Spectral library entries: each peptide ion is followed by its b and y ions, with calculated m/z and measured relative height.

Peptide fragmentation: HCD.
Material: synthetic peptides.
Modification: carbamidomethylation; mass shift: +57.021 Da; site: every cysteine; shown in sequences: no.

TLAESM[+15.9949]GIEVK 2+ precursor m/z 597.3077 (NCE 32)
147.113(11) <y1>;
215.139(88) <b2>;
246.181(13) <y2>;
286.176(19) <b3>;
346.686(1) <y6^2>;
375.224(14) <y3>;
390.202(4) <y7^2>;
415.219(2) <b4>;
454.723(1) <y8^2>;
488.308(2) <y4>;
490.242(4) <y9^2>;
502.251(1) <b5>;
545.329(14) <y5>;
546.784(2) <y10^2>;
692.365(9) <y6>;
706.308(2) <b7>;
779.397(39) <y7>;
819.392(1) <b8>;
908.439(29) <y8>;
979.477(100) <y9>;
1092.561(2) <y10>

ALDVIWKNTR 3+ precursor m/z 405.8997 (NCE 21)
175.119(1) <y1>;
185.128(8) <b2>;
259.656(1) <y4^2>;
276.167(1) <y2>;
300.155(1) <b3>;
352.696(3) <y5^2>;
390.210(3) <y3>;
399.224(1) <b4>;
409.238(9) <y6^2>;
413.745(1) <b7^2>;
458.772(8) <y7^2>;
512.308(1) <b5>;
516.285(100) <y8^2>;
518.305(4) <y4>;
572.827(27) <y9^2>;
704.384(8) <y5>;
817.468(3) <y6>

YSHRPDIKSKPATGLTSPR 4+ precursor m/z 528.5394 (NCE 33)
175.119(18) <y1>;
251.103(17) <b2>;
272.172(25) <y2>;
359.204(37) <y3>;
378.675(25) <b6^2>;
450.251(26) <y9^2>;
452.605(36) <y13^3>;
460.251(100) <y4>;
460.918(20) <b12^3>;
494.600(15) <b13^3>;
544.263(17) <b4>;
551.302(21) <b15^3>;
557.814(12) <y11^2>;
573.336(21) <y5>;
575.332(28) <y16^3>;
621.018(62) <y17^3>;
630.357(78) <y6>;
650.029(71) <y18^3>;
690.873(16) <b12^2>;
731.405(38) <y7>;
756.342(69) <b6>;
869.426(13) <b7>;
899.495(47) <y9>

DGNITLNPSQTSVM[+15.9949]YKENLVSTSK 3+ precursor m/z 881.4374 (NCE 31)
147.113(15) <y1>;
173.056(18) <b2>;
234.145(17) <y2>;
287.099(100) <b3>;
335.193(12) <y3>;
400.183(14) <b4>;
422.225(50) <y4>;
501.230(24) <b5>;
521.293(13) <y5>;
614.314(10) <b6>;
634.377(5) <y6>;
658.332(5) <y11^2>;
748.420(11) <y7>;
801.906(8) <y14^2>;
877.463(22) <y8>;
909.451(7) <y16^2>;
957.977(81) <y17^2>;
1005.557(11) <y9>;
1014.999(21) <y18^2>;
1071.541(13) <y19^2>;
1122.065(16) <y20^2>;
1168.621(13) <y10>;
1315.656(13) <y11>

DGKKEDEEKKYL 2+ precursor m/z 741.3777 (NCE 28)
295.165(21) <y2>;
301.151(6) <b3>;
423.260(26) <y3>;
429.246(8) <b4>;
530.251(17) <b9^2>;
551.355(8) <y4>;
558.288(10) <b5>;
594.299(80) <b10^2>;
655.354(10) <y10^2>;
673.315(10) <b6>;
675.830(100) <b11^2>;
683.864(64) <y11^2>;
924.467(11) <y7>;
931.400(13) <b8>;
1053.510(6) <y8>;
1059.495(21) <b9>;
1181.605(14) <y9>;
1187.590(18) <b10>

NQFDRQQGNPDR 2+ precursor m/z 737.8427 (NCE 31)
175.119(69) <y1>;
243.109(12) <b2>;
387.199(16) <y3>;
390.177(3) <b3>;
485.744(100) <y8^2>;
501.242(3) <y4>;
505.204(2) <b4>;
543.258(3) <y9^2>;
544.747(2) <b9^2>;
558.263(10) <y5>;
616.792(4) <y10^2>;
661.305(7) <b5>;
680.821(3) <y11^2>;
686.322(8) <y6>;
789.364(4) <b6>;
814.380(12) <y7>;
917.422(6) <b7>;
974.444(4) <b8>;
1088.487(23) <b9>;
1300.567(55) <b11>

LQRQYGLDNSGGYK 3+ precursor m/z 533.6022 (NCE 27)
147.113(5) <y1>;
242.150(8) <b2>;
256.129(1) <y5^2>;
263.658(5) <b4^2>;
310.176(4) <y2>;
313.151(1) <y6^2>;
345.190(6) <b5^2>;
367.198(4) <y3>;
370.664(4) <y7^2>;
373.701(15) <b6^2>;
398.251(5) <b3>;
424.219(15) <y4>;
427.206(6) <y8^2>;
430.243(8) <b7^2>;
455.717(1) <y9^2>;
487.756(15) <b8^2>;
511.251(24) <y5>;
526.310(14) <b4>;
537.249(3) <y10^2>;
544.778(4) <b9^2>;
588.294(3) <b10^2>;
625.294(41) <y6>;
679.328(58) <y12^2>;
689.373(10) <b5>;
726.847(4) <b13^2>;
740.321(100) <y7>;
743.358(54) <y13^2>;
746.394(52) <b6>;
853.405(22) <y8>;
859.478(11) <b7>;
910.427(28) <y9>;
974.505(5) <b8>;
1073.490(4) <y10>;
1088.548(1) <b9>

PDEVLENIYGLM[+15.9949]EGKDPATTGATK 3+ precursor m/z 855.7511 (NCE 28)
147.113(7) <y1>;
213.087(49) <b2>;
248.160(11) <y2>;
319.198(3) <y3>;
342.130(100) <b3>;
376.219(8) <y4>;
441.198(82) <b4>;
477.267(9) <y5>;
495.267(1) <y10^2>;
523.777(5) <y11^2>;
554.282(28) <b5>;
578.314(5) <y6>;
588.299(4) <y12^2>;
661.816(11) <y13^2>;
683.325(18) <b6>;
718.359(5) <y14^2>;
746.404(50) <y8>;
746.869(25) <y15^2>;
797.368(12) <b7>;
828.401(58) <y16^2>;
861.431(17) <y9>;
884.943(16) <y17^2>;
910.452(26) <b8>;
941.964(36) <y18^2>;
989.526(4) <y10>;
1006.486(57) <y19^2>;
1046.548(10) <y11>;
1063.028(66) <y20^2>;
1073.515(5) <b9>;
1112.562(17) <y21^2>;
1130.536(4) <b10>;
1159.547(3) <b22^2>;
1175.590(8) <y12>;
1177.083(14) <y22^2>;
1234.597(17) <y23^2>;
1322.626(5) <y13>;
1492.731(6) <y15>;
1655.795(2) <y16>

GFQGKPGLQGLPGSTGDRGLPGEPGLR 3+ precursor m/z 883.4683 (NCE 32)
175.119(13) <y1>;
205.097(21) <b2>;
288.203(1) <y2>;
333.156(24) <b3>;
363.201(1) <y7^2>;
390.177(22) <b4>;
442.277(51) <y4>;
518.272(6) <b5>;
526.304(26) <y10^2>;
571.320(1) <y5>;
583.817(2) <y11^2>;
612.328(1) <y12^2>;
615.325(4) <b6>;
662.852(1) <y13^2>;
662.854(1) <b14^2>;
672.346(1) <b7>;
706.368(2) <y14^2>;
725.394(9) <y7>;
734.879(1) <y15^2>;
783.405(24) <y16^2>;
785.430(3) <b8>;
839.947(2) <y17^2>;
868.458(14) <y18^2>;
877.453(2) <b18^2>;
895.500(6) <y9>;
913.489(2) <b9>;
932.487(8) <y19^2>;
989.029(3) <y20^2>;
1017.540(6) <y21^2>;
1051.601(8) <y10>;
1066.066(100) <y22^2>;
1083.595(4) <b11>;
1104.064(2) <b23^2>;
1158.625(6) <y24^2>;
1223.649(2) <y12>

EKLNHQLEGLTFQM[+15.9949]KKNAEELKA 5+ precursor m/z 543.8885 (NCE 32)
218.150(100) <y2>;
258.145(11) <b2>;
330.682(8) <y6^2>;
331.234(66) <y3>;
371.229(10) <b3>;
375.698(18) <b6^2>;
432.240(10) <b7^2>;
451.751(9) <y8^2>;
460.277(30) <y4>;
484.922(24) <y12^3>;
496.762(11) <b8^2>;
515.798(29) <y9^2>;
518.605(41) <y13^3>;
525.272(70) <b9^2>;
575.306(27) <y15^3>;
581.814(45) <b10^2>;
589.316(85) <y10^2>;
589.319(85) <y5>;
605.314(32) <b15^3>;
618.321(17) <y16^3>;
622.331(36) <b5>;
632.338(59) <b11^2>;
653.345(44) <y11^2>;
660.356(23) <y6>;
726.879(53) <y12^2>;
774.399(27) <y7>;
777.403(60) <y13^2>;
862.456(27) <y15^2>;
863.473(16) <b7>;
902.494(21) <y8>;
926.977(18) <y16^2>

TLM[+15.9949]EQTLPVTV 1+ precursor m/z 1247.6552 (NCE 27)
215.139(3) <b2>;
219.134(8) <y2>;
362.174(18) <b3>;
415.255(58) <y4>;
491.217(31) <b4>;
528.339(30) <y5>;
619.276(67) <b5>;
629.387(3) <y6>;
720.323(89) <b6>;
757.445(5) <y7>;
833.407(100) <b7>;
930.460(6) <b8>;
1029.529(15) <b9>;
1130.576(7) <b10>

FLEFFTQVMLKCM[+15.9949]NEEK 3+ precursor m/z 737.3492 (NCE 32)
147.113(74) <y1>;
203.103(8) <y3^2>;
261.160(100) <b2>;
276.155(16) <y2>;
390.202(38) <b3>;
649.301(13) <y10^2>;
713.330(8) <y11^2>;
763.854(39) <y12^2>;
826.307(29) <y6>;
837.388(57) <y13^2>;
910.923(51) <y14^2>;
954.402(36) <y7>;
975.444(89) <y15^2>;
1031.986(10) <y16^2>;
1067.486(28) <y8>;
1198.526(48) <y9>;
1297.595(29) <y10>

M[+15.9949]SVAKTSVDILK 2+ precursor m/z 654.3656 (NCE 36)
147.113(100) <y1>;
235.075(47) <b2>;
260.197(37) <y2>;
334.143(59) <b3>;
373.281(14) <y3>;
405.180(13) <b4>;
468.229(12) <b9^2>;
488.308(9) <y4>;
775.456(35) <y7>;
903.551(17) <y8>;
935.450(39) <b9>;
974.588(48) <y9>

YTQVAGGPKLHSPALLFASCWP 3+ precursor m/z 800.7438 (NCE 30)
116.071(100) <y1>;
265.118(8) <b2>;
302.150(20) <y2>;
393.177(25) <b3>;
492.245(26) <b4>;
563.282(21) <b5>;
620.328(9) <b12^2>;
704.373(24) <b14^2>;
760.915(46) <b15^2>;
817.457(81) <b16^2>;
890.991(42) <b17^2>;
926.509(28) <b18^2>;
970.025(10) <b19^2>;
1004.527(6) <y19^2>;
1050.041(7) <b20^2>;
1064.523(6) <y9>;
1152.616(14) <b11>;
1239.648(7) <b12>;
1248.608(9) <y11>